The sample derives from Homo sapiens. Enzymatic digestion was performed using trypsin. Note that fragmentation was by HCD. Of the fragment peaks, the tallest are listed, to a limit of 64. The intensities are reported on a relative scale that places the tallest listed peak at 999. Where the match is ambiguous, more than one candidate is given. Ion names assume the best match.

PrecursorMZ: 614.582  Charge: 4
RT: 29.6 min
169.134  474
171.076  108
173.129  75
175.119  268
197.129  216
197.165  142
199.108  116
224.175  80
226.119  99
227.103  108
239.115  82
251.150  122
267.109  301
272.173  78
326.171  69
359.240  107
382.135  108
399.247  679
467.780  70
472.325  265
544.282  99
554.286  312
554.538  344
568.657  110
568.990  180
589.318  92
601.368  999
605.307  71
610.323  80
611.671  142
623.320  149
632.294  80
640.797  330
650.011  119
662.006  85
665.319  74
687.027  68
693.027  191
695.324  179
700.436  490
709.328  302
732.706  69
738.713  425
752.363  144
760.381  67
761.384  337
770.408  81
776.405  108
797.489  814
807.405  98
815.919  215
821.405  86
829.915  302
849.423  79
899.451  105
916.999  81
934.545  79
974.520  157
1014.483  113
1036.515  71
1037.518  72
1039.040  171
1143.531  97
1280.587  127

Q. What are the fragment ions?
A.
175.119  y_1 +R
359.240  y_3 +LA
472.325  y_4 +L
601.368  y_5 +E
700.436  y_6 +V
797.489  y_7 +P
399.247  y_7²⁺
934.545  y_8 +H
467.780  y_8²⁺
589.318  y_11²⁺ +AGD
568.657  y_15³⁺
916.999  y_16²⁺ +E
611.671  y_16³⁺
974.520  y_17²⁺ +N[Deamidated]
650.011  y_17³⁺
1039.040  y_18²⁺ +E
693.027  y_18³⁺
738.713  y_19³⁺ +H
554.286  y_19⁴⁺
776.405  y_20³⁺ +I
623.320  b_5
752.363  b_6 +E
761.384  b_13²⁺
829.915  b_14²⁺ +H
662.006  b_17³⁺ +PVE
224.175  b_2-H2O
605.307  b_5-H2O
821.405  b_14-NH3²⁺
610.323  precursor-NH3⁴⁺
169.134  int(PV-CO)
197.129  int(PV)
239.115  int(HE-CO)
251.150  int(IH)
267.109  int(HE)
326.171  int(PVE)
382.135  int(HEN[Deamidated])
554.538  y_19⁴⁺ M+1
568.990  y_15³⁺ M+1

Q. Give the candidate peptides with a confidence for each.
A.
1) KIHEN[Deamidated]EKRLEAGDHPVELLAR | very high, 99%